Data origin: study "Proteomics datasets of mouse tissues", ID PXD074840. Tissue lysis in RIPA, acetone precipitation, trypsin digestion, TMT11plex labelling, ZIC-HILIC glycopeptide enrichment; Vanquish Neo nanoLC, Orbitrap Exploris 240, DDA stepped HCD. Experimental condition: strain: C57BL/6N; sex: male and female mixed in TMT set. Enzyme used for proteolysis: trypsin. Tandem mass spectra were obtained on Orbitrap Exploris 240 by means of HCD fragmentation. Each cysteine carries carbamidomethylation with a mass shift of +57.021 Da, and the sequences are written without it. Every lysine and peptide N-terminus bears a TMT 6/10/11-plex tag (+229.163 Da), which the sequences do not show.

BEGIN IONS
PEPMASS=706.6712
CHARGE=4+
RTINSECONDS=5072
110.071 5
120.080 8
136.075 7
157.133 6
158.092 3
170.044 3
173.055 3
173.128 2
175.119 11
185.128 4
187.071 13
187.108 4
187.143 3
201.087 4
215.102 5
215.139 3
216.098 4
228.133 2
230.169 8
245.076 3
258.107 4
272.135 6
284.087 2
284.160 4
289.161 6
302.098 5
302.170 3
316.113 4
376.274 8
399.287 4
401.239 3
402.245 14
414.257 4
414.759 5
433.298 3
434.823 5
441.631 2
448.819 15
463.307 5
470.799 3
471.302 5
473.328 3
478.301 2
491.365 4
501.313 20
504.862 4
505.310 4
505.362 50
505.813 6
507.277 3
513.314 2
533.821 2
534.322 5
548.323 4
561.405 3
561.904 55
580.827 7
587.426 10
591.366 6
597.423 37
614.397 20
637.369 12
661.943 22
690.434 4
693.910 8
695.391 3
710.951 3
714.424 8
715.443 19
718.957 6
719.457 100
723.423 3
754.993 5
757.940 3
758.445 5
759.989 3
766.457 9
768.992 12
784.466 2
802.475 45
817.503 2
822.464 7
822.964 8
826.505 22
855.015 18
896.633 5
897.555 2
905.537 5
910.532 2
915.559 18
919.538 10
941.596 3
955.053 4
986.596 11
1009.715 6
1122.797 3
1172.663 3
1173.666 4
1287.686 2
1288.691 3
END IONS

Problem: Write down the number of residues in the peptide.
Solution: Length: 22 residues.

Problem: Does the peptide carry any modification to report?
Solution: No modification to report.

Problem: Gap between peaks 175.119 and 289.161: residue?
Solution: Subtraction gives 114.042, which matches the residue mass of asparagine (N) (114.043).

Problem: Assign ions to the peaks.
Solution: 175.119 (y_1 +R), 289.161 (y_2 +N), 402.245 (y_3 +L), 501.313 (y_4 +V), 614.397 (y_5 +L), 715.443 (y_6 +T), 802.475 (y_7 +S), 915.559 (y_8 +L), 986.596 (y_9 +A), 1172.663 (y_11 +GE), 1287.686 (y_12 +D), 587.426 (b_1 +K), 399.287 (b_3 2+ +PL), 896.633 (b_4 +V), 448.819 (b_4 2+), 1009.715 (b_5 +I), 505.362 (b_5 2+), 1122.797 (b_6 +I), 561.904 (b_6 2+), 597.423 (b_7 2+ +A), 661.943 (b_8 2+ +E), 719.457 (b_9 2+ +D), 768.992 (b_10 2+ +V), 826.505 (b_11 2+ +D), 855.015 (b_12 2+ +G), 919.538 (b_13 2+ +E), 955.053 (b_14 2+ +A), 158.092 (y_1-NH3), 272.135 (y_2-NH3), 784.466 (y_7-H2O), 897.555 (y_8-H2O), 759.989 (b_10-H2O 2+), 817.503 (b_11-H2O 2+), 910.532 (b_13-H2O 2+), 157.133 (IA-CO internal), 173.055 (DG internal), 185.128 (IA internal), 187.071 (GE internal), 187.108 (DV-CO internal), 187.143 (TL-CO internal), 201.087 (AE internal), 215.102 (DV internal), 215.139 (TL internal), 228.133 (LN internal), 245.076 (ED internal), 258.107 (GEA internal), 284.087 (DGE-H2O internal), 284.160 (LST-H2O internal), 302.098 (DGE internal), 302.170 (LST internal), 316.113 (AED internal), 401.239 (STLV internal), 230.169 (whole tag), 1173.666 (y_11 isotope), 1288.691 (y_12 isotope)

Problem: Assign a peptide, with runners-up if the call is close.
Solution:
* KPLVIIAEDVDGEALSTLVLNR (0.99)

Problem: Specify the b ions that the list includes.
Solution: b1, b3, b4, b5, b6, b7, b8, b9, b10, b11, b12, b13 and b14.

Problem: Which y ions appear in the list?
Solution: y1, y2, y3, y4, y5, y6, y7, y8, y9, y11 and y12.

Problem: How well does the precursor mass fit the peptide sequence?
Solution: theoretical_mz=706.6703; error=+1.2 ppm.